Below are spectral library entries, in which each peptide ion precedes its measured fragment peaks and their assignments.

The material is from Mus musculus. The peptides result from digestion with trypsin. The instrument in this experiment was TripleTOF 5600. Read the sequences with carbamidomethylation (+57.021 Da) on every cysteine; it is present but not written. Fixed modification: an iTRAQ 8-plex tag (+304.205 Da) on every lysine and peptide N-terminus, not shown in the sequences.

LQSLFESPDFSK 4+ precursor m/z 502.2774
136.074(36)
141.097(37)
143.102(33)
145.104(21)
147.107(25)
149.115(9)
153.104(16)
157.094(9)
159.102(20)
160.086(13)
161.107(10)
162.091(11)
171.057(14)
171.075(9)
185.091(19)
185.121(13)
199.072(12)
201.118(10)
201.182(47)
203.181(34)
212.106(10)
213.086(42)
215.136(10)
219.192(28)
221.191(26)
230.119(9)
249.125(13)
255.084(84)
257.096(12)
277.117(10)
283.141(10)
300.116(11) (int. SPD)
304.220(13)
305.206(25)
305.221(24)
376.247(21)
388.271(15)
418.297(100) (b1)
440.283(12)
447.283(14)
451.310(99) (y1)
451.329(62)
518.315(14)
531.378(13)
538.349(33) (y2)
546.350(29) (b2)
561.369(10)
564.394(34)
615.372(43) (b3-18)
633.372(15)
633.394(19) (b3)
660.419(22)
685.416(10) (y3)
687.375(25) (y9^2+)
718.487(10)
728.456(19) (b4-18)
746.456(12)
746.489(14)
800.449(16) (y4)
893.539(12) (b5)
897.492(15) (y5)
969.530(13)
987.503(15)
1100.612(10)
Posterior probability: 0.99

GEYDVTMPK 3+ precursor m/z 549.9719
136.074(27) (Y immonium)
139.085(11)
141.091(16)
141.100(13)
143.098(18)
145.100(16)
145.110(18)
147.108(32)
155.082(15)
157.094(13)
158.082(16)
160.087(100)
162.094(33)
169.097(10)
201.184(98)
203.186(32)
205.191(13)
215.122(15)
219.195(66)
221.193(37)
252.135(28)
305.210(32) (tag ion)
317.201(17)
357.270(12)
362.238(11) (b1)
374.233(27)
392.247(15)
440.282(16)
451.318(90) (y1)
468.273(33)
478.294(11)
491.277(46) (b2)
506.288(94)
507.285(14)
538.349(34)
548.370(100) (y2)
552.368(19)
591.318(10)
591.381(34)
597.323(39)
614.296(11)
619.364(90)
619.391(29)
626.341(11) (a3)
635.403(63)
654.328(17)
654.345(17) (b3)
666.343(32)
684.331(14)
684.348(31)
684.372(12)
696.412(14)
753.446(31)
769.346(42)
769.376(79) (b4)
787.465(20)
850.493(30)
850.497(14)
868.432(17) (b5)
868.454(10)
951.438(10)
951.473(24) (b6-18)
969.475(17) (b6)
1013.521(12)
Posterior probability: 0.90

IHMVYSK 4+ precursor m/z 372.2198
102.073(4)
104.051(9) (M immonium)
107.045(6)
110.069(79) (H immonium)
129.099(6)
130.074(6)
130.084(11)
136.072(42)
138.609(4)
141.093(16)
143.100(12)
145.097(12)
145.106(9)
147.105(8)
153.105(31)
157.094(4)
158.080(4)
158.103(4)
160.085(45)
161.107(5)
162.092(23)
166.104(5)
169.113(4)
172.122(16)
173.115(4)
174.101(6)
174.128(5)
177.107(4)
185.125(5)
187.131(10)
188.146(12)
190.149(5)
193.106(7)
201.179(57)
203.115(6)
203.182(24)
205.188(10)
219.191(9)
221.191(7)
229.182(6)
264.184(4)
269.102(6)
304.226(11)
305.210(15) (tag ion)
317.195(7)
350.159(4)
350.180(4)
390.298(18) (a1)
393.235(5) (b4^2+)
417.297(5)
418.293(100) (b1)
419.289(7)
419.307(7)
440.279(4)
451.312(12) (y1)
527.357(13) (a2)
538.348(4) (y2)
555.348(39)
555.352(36) (b2)
555.378(5)
658.399(4) (a3)
686.389(11)
686.399(6) (b3)
757.474(4)
Posterior probability: 0.98

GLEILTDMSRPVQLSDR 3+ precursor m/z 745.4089
112.086(10) (R-17 immonium)
141.090(9)
141.102(9)
143.117(16)
147.106(12)
158.091(10) (y1-17)
169.133(13) (int. PV-28)
171.111(21)
175.118(89) (y1)
197.128(15) (int. PV)
201.184(35)
203.184(19)
215.137(11) (int. LT)
219.193(12)
221.193(8)
243.133(11) (int. LE)
300.155(20)
305.210(9) (tag ion)
325.189(20) (int. PVQ)
360.151(10) (y3-17)
362.234(53) (b1)
447.323(23) (a2)
475.317(31) (b2)
490.269(10) (y4)
576.364(16) (a3)
595.325(14)
604.363(100) (b3)
618.324(20) (y5)
689.452(9) (a4)
717.387(8) (y6)
717.408(11)
717.440(41) (b4)
797.431(9)
814.438(74) (y7)
814.461(44)
830.524(11) (b5)
880.454(10) (y15^2+)
953.517(10) (y8-17)
965.510(59)
966.044(11)
1014.531(12)
1030.555(20) (b16^2+)
1036.048(11)
1038.574(8)
1040.555(27) (y9-17)
1041.531(8)
1044.548(10)
1045.055(15)
1045.575(9)
1046.603(23) (b7)
1047.565(12)
1171.589(19) (y10-17)
1188.617(66) (y10)
1286.616(11) (y11-17)
1344.637(10)
1387.673(22) (y12-17)
1404.694(8) (y12)
1456.748(9)
1517.783(9) (y13)
1871.961(12)
1911.988(10)
2015.017(14)
2087.123(10)
2216.193(9)
Posterior probability: 0.99

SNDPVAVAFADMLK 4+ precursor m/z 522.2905
104.053(9) (M immonium)
141.096(8)
143.099(7)
143.117(14) (int. VA-28)
145.103(8)
147.107(11)
153.107(8)
160.084(5)
169.130(15)
171.111(15) (int. VA)
185.087(4)
191.117(19) (int. AF-28)
196.062(7)
197.126(10)
201.181(45)
203.181(12)
205.186(5)
215.121(8)
217.133(4)
219.112(20) (int. AF)
219.126(4)
219.192(18)
242.151(6) (int. AVA)
268.167(9)
290.149(5) (int. AFA)
305.209(8)
311.159(7)
334.139(12) (int. FAD)
362.235(4)
374.233(7)
392.236(12)
392.252(7) (b1)
404.281(6)
405.169(4)
438.271(5) (int. PVAVA)
450.317(8)
451.311(91) (y1)
461.298(4)
488.274(5) (b2-18)
494.274(6)
506.282(20) (b2)
530.294(6)
549.316(6)
564.398(33) (y2)
585.336(4) (int. PVAVAF)
603.299(20) (b3-18)
620.310(5)
621.310(100) (b3)
622.304(8)
622.321(10)
695.441(6) (y3)
718.360(19)
718.365(16) (b4)
789.425(5)
810.480(7) (y4)
817.428(18)
817.438(6) (b5)
817.473(4)
871.450(5) (b6-17)
881.498(8) (y5)
888.469(10)
888.472(62) (b6)
987.533(9) (b7)
1058.587(15) (b8)
Posterior probability: 0.99

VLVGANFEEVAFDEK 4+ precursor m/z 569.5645
102.054(4) (E immonium)
103.052(8)
129.065(4) (int. GA)
141.093(7)
143.103(15)
145.104(15)
147.108(9)
153.108(4)
191.117(9)
201.182(28)
203.182(10)
205.189(4)
217.079(5)
217.096(6)
219.192(17)
221.195(6)
234.124(7) (int. NF-28)
235.108(5) (int. FD-28)
241.082(5) (int. EE-18)
243.109(8) (int. GAN)
245.073(5)
245.091(7)
249.125(5) (int. FE-28)
258.145(5)
259.094(10) (int. EE)
262.119(6) (int. NF)
263.103(8) (int. FD)
277.119(10) (int. FE)
288.135(4)
304.226(5)
305.211(19) (tag ion)
340.152(4)
344.165(6)
374.135(4)
376.286(13) (a1)
390.179(6) (int. GANF)
391.160(5) (int. NFE)
403.277(9)
403.293(5)
404.280(100) (b1)
406.162(6) (int. FEE)
450.314(4)
451.317(37) (y1)
489.369(8) (a2)
502.194(5)
503.306(9)
516.362(8)
517.364(85) (b2)
520.205(4) (int. NFEE)
562.349(12) (y2-18)
580.360(28) (y2)
615.429(4)
616.433(35) (b3)
673.455(27) (b4)
677.378(5) (y3-18)
695.387(30) (y3)
744.492(19) (b5)
842.455(17) (y4)
858.535(36) (b6)
913.493(14) (y5)
1005.600(8) (b7)
1012.559(4) (y6)
1134.642(5) (b8)
1263.691(9) (b9)
Posterior probability: 0.99